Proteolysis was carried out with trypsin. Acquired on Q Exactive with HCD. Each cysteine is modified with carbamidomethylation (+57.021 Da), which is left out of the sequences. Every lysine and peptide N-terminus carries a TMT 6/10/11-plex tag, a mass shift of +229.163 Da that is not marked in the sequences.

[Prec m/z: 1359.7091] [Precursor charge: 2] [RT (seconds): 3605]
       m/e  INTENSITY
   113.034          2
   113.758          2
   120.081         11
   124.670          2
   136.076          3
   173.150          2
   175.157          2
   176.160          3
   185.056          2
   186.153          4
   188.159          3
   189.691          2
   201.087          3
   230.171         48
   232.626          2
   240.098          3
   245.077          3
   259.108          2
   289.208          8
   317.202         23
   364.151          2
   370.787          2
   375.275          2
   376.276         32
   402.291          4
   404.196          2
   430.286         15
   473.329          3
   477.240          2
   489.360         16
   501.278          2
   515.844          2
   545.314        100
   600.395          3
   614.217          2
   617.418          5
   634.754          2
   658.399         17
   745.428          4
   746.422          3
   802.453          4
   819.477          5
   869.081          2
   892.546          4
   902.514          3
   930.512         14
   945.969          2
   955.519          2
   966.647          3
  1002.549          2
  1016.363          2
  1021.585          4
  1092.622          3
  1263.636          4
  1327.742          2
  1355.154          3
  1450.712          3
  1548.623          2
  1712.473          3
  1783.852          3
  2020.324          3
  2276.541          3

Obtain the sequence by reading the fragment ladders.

The neutral mass is 2717.404 Da for the 2+ precursor at m/z 1359.7091.

With water plus a proton (19.018) as the starting point, the y ladder from the C-terminus reads:
y1 376.276: +357.258 = K(+229.16)
y2 489.360: +113.084 = L/I
y3 617.418: +128.058 = Q
y5 892.546: +275.128 = perhaps F + Q (order unknown)
y6 1021.585: +129.039 = E
y7 1092.622: +71.037 = A
Gap from the last y ion to MH+: 1625.79 = a stretch that the mass alone does not identify

b ions read from the N-terminal end; the starting point is a proton (1.007):
b1 317.202: +316.195 = S with the terminal +229.16
b2 430.286: +113.084 = L/I
b3 545.314: +115.028 = D
b4 658.399: +113.085 = L/I
b5 745.428: +87.029 = S
b6 802.453: +57.025 = G
b7 930.512: +128.059 = Q
b ion 1263.636: +333.124 = perhaps M(+15.99) + W (order unknown)

Between the cleavages of b 1263.636 and y 1092.622, by the precursor mass: 363.16 = a stretch that the mass alone does not identify

The steps fix SLDLSGQ{333.124}{363.16}AE{275.128}QLK, where a mass stands for residues that they leave open. L is written for L/I.

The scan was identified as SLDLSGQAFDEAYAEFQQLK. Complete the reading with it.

- AFD: calculated 333.132, observed 333.124
- EAY: calculated 363.143, observed 363.16
- FQ: calculated 275.127, observed 275.128
The peptide's calculated mass is 2717.395 Da.

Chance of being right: 99%
Peaks accounted for:
- immonium F, 120.081
- immonium Y, 136.076
- internal-EA, 201.087
- intact tag, 230.171
- internal-DE, 245.077
- a1, 289.208
- b1, 317.202
- internal-EAY, 364.151
- y1, 376.276
- a2, 402.291
- internal-FQQ, 404.196
- b2, 430.286
- y2, 489.360
- b3, 545.314
- y3-NH3, 600.395
- y3, 617.418
- b4, 658.399
- b5, 745.428
- b6, 802.453
- y5, 892.546
- a7, 902.514
- b7, 930.512
- y6, 1021.585
- y7, 1092.622
- b10, 1263.636